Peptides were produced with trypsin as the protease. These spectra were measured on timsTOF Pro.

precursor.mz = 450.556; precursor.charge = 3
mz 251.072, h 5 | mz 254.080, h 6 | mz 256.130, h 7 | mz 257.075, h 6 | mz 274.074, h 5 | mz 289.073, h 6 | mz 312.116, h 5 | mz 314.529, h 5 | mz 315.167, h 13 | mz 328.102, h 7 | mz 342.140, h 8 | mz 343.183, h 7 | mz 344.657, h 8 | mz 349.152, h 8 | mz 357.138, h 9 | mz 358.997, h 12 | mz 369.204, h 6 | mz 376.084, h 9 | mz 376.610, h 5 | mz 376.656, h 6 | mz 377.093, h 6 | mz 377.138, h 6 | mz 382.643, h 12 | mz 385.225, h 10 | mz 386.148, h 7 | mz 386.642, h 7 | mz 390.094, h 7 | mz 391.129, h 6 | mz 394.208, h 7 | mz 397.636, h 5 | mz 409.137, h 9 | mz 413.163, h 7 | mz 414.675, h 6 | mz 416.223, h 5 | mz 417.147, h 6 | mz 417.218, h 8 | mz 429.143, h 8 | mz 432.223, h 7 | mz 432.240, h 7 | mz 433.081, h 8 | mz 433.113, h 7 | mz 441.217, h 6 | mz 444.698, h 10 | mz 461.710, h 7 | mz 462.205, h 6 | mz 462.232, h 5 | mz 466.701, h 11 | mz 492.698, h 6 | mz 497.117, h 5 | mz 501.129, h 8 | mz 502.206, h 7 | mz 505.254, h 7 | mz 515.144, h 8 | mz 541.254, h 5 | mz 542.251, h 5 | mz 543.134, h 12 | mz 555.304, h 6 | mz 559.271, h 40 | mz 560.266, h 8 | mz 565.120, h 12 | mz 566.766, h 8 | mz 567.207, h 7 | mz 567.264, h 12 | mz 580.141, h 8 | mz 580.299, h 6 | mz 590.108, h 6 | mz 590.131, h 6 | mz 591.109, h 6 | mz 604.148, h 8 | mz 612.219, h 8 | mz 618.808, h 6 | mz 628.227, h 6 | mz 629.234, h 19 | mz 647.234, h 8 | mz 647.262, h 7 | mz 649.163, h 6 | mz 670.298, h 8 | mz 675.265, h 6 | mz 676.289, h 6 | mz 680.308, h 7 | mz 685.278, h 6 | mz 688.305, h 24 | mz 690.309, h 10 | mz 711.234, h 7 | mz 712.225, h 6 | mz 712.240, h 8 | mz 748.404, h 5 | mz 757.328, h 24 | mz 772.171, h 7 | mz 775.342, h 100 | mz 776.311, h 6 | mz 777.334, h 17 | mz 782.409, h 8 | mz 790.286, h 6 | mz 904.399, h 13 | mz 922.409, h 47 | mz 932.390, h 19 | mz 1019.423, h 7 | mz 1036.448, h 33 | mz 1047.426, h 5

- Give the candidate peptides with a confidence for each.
  LSLNFSEC(pam)HTK
Confidence in the match: high, 99%

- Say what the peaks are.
  y6: 775.34
y7: 922.41
y4: 559.27
y8: 1036.45
y5: 688.31
y6-H2O: 757.33
y7-H2O: 904.40
int SLN: 315.17
y3: 385.23
y5-H2O: 670.30
int NFS: 349.15
y5²⁺: 344.66
y9-NH3²⁺: 566.77
y8-NH3: 1019.42
int C(pam)HT: 413.16
y7²⁺: 461.71
int SEC(pam): 391.13
y4-H2O: 541.25
int SLNF: 462.23

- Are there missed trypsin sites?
  None.

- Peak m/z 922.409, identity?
  At m/z 922.409 the ion is y7, which denotes the last 7 residues (FSECHTK), charge 1+.